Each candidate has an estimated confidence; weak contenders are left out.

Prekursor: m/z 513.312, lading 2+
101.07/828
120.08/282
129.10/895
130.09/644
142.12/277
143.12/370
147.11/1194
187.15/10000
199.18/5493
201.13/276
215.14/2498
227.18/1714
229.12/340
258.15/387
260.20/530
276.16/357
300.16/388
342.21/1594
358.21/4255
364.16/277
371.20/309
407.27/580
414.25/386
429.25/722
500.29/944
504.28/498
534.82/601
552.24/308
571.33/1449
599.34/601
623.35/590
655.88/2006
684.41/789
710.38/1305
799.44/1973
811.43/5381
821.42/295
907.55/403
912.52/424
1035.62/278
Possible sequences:
1) ILDLAAAPGGK (confidence 99%)
Modifications: none; Intensity explained: 45%; Backbone bonds with an ion: 8 of 10; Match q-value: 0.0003; Precursor neutral mass: 1024.609 Da; Order not shown by the fragments: P8-G10
Fragment ions:
101.07/828 (?)
120.08/282 (?)
129.10/895 (y(1)-H2O)
130.09/644 (y(1)-NH3)
142.12/277 (?)
143.12/370 (?)
147.11/1194 (y(1))
187.15/10000 (?)
199.18/5493 (a(2))
201.13/276 (int(LD-CO))
215.14/2498 (?)
227.18/1714 (b(2))
229.12/340 (int(LD))
258.15/387 (?)
260.20/530 (?)
276.16/357 (?)
300.16/388 (int(DLA))
342.21/1594 (b(3))
358.21/4255 (y(4))
364.16/277 (?)
371.20/309 (int(DLAA))
407.27/580 (?)
414.25/386 (?)
429.25/722 (y(5))
500.29/944 (y(6))
504.28/498 (?)
534.82/601 (?)
552.24/308 (?)
571.33/1449 (y(7))
599.34/601 (?)
623.35/590 (?)
655.88/2006 (?)
684.41/789 (y(8))
710.38/1305 (?)
799.44/1973 (y(9))
811.43/5381 (?)
821.42/295 (?)
907.55/403 (?)
912.52/424 (y(10))
1035.62/278 (?)
Further peaks fit a co-eluting peptide: TLTSSEFLK, 2+, precursor 513.29. Ions: 215.14 (b(2)) | 260.20 (y(2)) | 407.27 (y(3)) | 623.35 (y(5)) | 710.38 (y(6)) | 811.43 (y(7))

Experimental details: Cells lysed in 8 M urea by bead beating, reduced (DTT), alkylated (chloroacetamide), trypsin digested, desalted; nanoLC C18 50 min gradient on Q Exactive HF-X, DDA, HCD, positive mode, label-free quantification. Recorded for this sample: material: bacterial cells; medium: meat simulation medium; time: exponential growth phase. For digestion, trypsin was used. Acquired on Q Exactive HF-X with HCD.